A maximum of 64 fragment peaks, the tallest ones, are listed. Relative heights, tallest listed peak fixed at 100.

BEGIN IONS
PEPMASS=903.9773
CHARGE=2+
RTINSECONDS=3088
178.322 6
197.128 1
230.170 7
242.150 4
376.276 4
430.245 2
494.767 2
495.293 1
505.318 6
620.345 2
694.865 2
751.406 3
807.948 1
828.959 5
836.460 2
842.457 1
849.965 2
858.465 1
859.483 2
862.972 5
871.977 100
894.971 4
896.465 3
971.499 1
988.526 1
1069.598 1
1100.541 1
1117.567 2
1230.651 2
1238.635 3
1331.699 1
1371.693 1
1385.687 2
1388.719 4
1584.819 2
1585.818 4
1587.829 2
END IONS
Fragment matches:
mz,ion
376.276,y1 +K[TMT6plex]
505.318,y2 +E
620.345,y3 +D
242.150,b3 +AGL
859.483,y5-CH4SO
988.526,y6-CH4SO
1117.567,y7-CH4SO
1230.651,y8-CH4SO
1331.699,y9-CH4SO
1388.719,y10-CH4SO
495.293,b6-H2O
1238.635,b12-CH4SO
871.977,precursor-CH4SO²⁺
894.971,precursor-H2O²⁺
230.170,tag ion
ID: AGLLGTLEEM[Oxidation]RDEK[TMT6plex]
Confidence in the match: fair

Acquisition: Species sampled: Mus musculus. Sample details: strain: C57BL/6J; material: quadriceps muscle; extract: TiO2 phosphopeptide enrichment (acetyl-lysine flow-through); sex: male; mixed groups: young, aged, aged + Corylin, pooled reference. Enzymatic digestion was performed using trypsin. Mass spectrometer used: Orbitrap Fusion Lumos.